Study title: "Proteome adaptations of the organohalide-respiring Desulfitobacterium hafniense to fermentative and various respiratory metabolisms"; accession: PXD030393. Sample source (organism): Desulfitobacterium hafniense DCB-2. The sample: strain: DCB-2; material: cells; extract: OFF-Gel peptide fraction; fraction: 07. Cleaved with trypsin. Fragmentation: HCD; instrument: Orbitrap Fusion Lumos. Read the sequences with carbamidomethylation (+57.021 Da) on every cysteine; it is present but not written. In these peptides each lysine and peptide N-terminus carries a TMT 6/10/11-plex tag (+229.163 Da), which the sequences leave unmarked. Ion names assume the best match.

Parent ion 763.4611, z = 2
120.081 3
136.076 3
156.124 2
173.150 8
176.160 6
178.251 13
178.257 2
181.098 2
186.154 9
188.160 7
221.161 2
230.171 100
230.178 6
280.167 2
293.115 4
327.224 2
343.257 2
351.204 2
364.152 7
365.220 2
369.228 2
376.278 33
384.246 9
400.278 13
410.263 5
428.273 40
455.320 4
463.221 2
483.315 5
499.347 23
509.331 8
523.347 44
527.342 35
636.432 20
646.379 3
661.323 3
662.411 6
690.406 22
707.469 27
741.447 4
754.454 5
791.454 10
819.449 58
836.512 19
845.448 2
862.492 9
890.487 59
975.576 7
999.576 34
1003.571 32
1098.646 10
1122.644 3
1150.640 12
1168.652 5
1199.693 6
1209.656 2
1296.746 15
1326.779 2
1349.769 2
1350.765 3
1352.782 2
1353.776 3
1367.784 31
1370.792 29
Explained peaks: 120.081 imm(F), 136.076 imm(Y), 230.171 cleaved tag, 293.115 int(YE), 327.224 b1, 364.152 int(YEA), 376.278 y1, 400.278 a2, 410.263 b2-H2O, 428.273 b2, 463.221 int(VYEA), 499.347 a3, 509.331 b3-H2O, 523.347 y2, 527.342 b3, 636.432 y3, 662.411 a4, 690.406 b4, 707.469 y4, 754.454 precursor-H2O²⁺, 791.454 a5, 819.449 b5, 836.512 y5, 862.492 a6, 890.487 b6, 975.576 a7, 999.576 y6, 1003.571 b7, 1098.646 y7, 1122.644 a8, 1150.640 b8, 1199.693 y8
Interpretation: PTVYEAIFK
Est. probability: 0.99
Formula: C68[13C]8H118N12[15N]2O18
Precursor error: +7.8 ppm
Cleavages seen: 8 of 8
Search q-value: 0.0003
From protein: L-lactate permease (Dhaf_3406, B8FPJ2)
Observed mass: 1524.908 Da